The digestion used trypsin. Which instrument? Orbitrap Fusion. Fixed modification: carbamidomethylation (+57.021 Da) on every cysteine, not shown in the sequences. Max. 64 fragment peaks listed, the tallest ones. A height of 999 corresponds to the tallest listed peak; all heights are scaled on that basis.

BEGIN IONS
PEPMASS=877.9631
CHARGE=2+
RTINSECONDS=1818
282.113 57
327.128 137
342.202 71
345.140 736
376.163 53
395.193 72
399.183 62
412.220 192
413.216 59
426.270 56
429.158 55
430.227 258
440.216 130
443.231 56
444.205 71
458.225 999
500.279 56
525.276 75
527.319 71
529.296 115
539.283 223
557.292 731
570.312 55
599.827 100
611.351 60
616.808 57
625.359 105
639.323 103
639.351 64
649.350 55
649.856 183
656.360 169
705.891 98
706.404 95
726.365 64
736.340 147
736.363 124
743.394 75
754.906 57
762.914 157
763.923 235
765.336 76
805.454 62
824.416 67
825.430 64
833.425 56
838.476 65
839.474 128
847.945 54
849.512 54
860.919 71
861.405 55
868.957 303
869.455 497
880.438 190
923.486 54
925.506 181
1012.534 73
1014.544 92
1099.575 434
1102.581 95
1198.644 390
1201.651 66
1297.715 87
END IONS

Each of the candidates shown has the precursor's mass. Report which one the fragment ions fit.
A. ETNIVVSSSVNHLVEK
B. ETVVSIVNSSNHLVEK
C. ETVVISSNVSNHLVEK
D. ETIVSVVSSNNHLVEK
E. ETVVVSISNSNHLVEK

Option A: ETNIVVSSSVNHLVEK. b and y ions matched in the spectrum: 16 for A, 2 for B, 3 for C, 2 for D and 2 for E.

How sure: 99%
Fragment ions: b4 458.225, b3 345.140, b5 557.292, precursor-NH3++ 869.455, y10 1099.575, y11 1198.644, precursor-H2O++ 868.957, a4 430.227, b5-H2O 539.283, y8 925.506, b6 656.360, y14++ 762.914, b3-H2O 327.128, b4-H2O 440.216, a5 529.296, y5 625.359, b6-NH3 639.323, y11++ 599.827, y13++ 705.891, y12 1297.715, b7 743.394, y9 1012.534, int. LVE 342.202, y7 838.476, b7-NH3 726.365, int. NIVV 426.270, y12++ 649.350